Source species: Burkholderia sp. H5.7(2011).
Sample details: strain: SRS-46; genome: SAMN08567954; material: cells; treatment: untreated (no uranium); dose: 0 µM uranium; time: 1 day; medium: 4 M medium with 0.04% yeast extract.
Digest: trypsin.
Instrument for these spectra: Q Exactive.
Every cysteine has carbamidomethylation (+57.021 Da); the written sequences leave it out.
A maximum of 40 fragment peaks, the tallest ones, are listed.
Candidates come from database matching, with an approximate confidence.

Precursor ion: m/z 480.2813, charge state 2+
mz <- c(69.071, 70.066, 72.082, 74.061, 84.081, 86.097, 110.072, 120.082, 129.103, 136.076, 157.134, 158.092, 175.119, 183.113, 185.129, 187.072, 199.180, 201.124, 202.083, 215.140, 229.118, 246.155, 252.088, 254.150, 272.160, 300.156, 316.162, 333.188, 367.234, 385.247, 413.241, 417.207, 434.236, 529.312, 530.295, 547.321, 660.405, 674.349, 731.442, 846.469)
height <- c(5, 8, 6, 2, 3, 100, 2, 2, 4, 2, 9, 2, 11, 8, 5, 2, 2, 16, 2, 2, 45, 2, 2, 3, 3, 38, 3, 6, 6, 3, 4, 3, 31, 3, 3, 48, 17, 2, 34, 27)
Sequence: IDALLTSAR
Probability correct: 99%
Modifications: none
Elemental formula: C41H74N12O14
Intensity explained: 88%
Bonds covered: 8 of 8
Residues the ladder does not order: none
Fragment annotation: imm(T) = 74.061; imm(L/I) = 86.097; AL-CO internal = 157.134; y1-NH3 = 158.092; y1 = 175.119; AL internal = 185.129; DA internal = 187.072; a2 = 201.124; LT internal = 215.140; b2 = 229.118; y2 = 246.155; a3 = 272.160; b3 = 300.156; y3-NH3 = 316.162; y3 = 333.188; a4 = 385.247; b4 = 413.241; y4-NH3 = 417.207; y4 = 434.236; y5-H2O = 529.312; y5-NH3 = 530.295; y5 = 547.321; y6 = 660.405; y7 = 731.442; y8 = 846.469